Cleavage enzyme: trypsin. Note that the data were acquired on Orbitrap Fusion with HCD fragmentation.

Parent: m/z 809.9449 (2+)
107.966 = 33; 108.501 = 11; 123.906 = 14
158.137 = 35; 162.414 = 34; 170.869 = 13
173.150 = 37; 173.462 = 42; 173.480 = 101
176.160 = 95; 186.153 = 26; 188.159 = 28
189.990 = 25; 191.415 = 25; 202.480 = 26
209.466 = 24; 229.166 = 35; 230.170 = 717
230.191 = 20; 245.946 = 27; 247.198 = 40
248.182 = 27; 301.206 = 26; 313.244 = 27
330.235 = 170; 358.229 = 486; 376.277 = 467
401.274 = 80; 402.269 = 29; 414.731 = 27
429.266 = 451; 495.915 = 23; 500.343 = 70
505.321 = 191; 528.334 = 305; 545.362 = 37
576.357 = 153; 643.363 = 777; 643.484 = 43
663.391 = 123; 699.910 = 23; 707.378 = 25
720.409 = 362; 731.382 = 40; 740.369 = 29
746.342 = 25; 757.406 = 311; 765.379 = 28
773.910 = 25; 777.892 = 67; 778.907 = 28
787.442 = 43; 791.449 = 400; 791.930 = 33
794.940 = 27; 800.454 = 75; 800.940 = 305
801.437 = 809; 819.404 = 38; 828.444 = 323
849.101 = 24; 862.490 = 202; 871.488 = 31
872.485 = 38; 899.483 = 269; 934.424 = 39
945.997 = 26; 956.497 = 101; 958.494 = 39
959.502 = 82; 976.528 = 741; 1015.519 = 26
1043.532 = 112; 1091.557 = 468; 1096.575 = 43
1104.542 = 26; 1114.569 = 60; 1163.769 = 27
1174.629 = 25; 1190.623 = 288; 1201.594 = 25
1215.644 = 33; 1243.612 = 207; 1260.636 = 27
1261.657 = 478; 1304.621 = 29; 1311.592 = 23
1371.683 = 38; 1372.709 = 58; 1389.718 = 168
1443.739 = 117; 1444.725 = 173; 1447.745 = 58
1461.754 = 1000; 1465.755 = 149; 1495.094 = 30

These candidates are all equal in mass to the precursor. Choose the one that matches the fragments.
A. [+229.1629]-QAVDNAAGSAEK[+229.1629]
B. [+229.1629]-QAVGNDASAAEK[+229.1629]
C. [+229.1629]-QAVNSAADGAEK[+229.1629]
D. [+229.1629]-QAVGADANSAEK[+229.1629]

A, i.e. [+229.1629]-QAVDNAAGSAEK[+229.1629]. Matched b and y ions per candidate: 22 for A, 12 for B, 14 for C and 14 for D.

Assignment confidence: very high
Marked peaks: 230.170 [tag ion], 330.235 [a(1)+], 358.229 [b(1)+], 376.277 [y(1)+], 401.274 [a(2)+], 429.266 [b(2)+], 500.343 [a(3)+], 505.321 [y(2)+], 528.334 [b(3)+], 576.357 [y(3)+], 643.363 [b(4)+], 663.391 [y(4)+], 720.409 [y(5)+], 757.406 [b(5)+], 791.449 [y(6)+], 800.940 [parent-H2O++], 801.437 [parent-NH3++], 828.444 [b(6)+], 862.490 [y(7)+], 871.488 [a(7)+], 899.483 [b(7)+], 956.497 [b(8)+], 959.502 [y(8)-NH3+], 976.528 [y(8)+], 1043.532 [b(9)+], 1091.557 [y(9)+], 1114.569 [b(10)+], 1190.623 [y(10)+], 1243.612 [b(11)+], 1261.657 [y(11)+]